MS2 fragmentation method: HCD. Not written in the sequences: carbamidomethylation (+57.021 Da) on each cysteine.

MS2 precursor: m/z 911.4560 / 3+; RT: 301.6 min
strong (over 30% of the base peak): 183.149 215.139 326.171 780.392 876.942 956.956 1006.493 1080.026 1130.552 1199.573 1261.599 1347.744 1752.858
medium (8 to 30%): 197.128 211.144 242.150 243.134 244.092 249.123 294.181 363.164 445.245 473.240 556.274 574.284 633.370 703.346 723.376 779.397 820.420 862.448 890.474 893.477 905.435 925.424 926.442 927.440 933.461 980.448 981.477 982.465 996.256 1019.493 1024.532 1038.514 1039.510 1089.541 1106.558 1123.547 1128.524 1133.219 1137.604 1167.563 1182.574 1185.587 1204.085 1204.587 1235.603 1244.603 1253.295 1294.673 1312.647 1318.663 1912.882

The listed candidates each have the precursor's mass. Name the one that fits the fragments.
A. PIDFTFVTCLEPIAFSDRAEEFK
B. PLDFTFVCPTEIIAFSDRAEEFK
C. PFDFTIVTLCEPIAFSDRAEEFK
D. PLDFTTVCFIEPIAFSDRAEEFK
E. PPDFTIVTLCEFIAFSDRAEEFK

It is B, PLDFTFVCPTEIIAFSDRAEEFK. Tally of matched b and y ions: 18 for A, 21 for B, 11 for C, 14 for D and 6 for E.

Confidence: very high
Matched peaks:
mz,ion
294.181,y2+
779.397,y6+
981.477,y8+
1128.524,y9+
1199.573,y10+
1312.647,y11+
1752.858,y15+
876.942,y15++
1912.882,y16+
956.956,y16++
1006.493,y17++
1080.026,y18++
1130.552,y19++
1204.085,y20++
1261.599,y21++
211.144,b2+
326.171,b3+
473.240,b4+
574.284,b5+
820.420,b7+
980.448,b8+
556.274,b5-H2O+
703.346,b6-H2O+
183.149,a2+
445.245,a4+
905.435,p-H2O+++
215.139,internal EI-CO
243.134,internal EI
249.123,internal FT
1204.587,y20++ isotope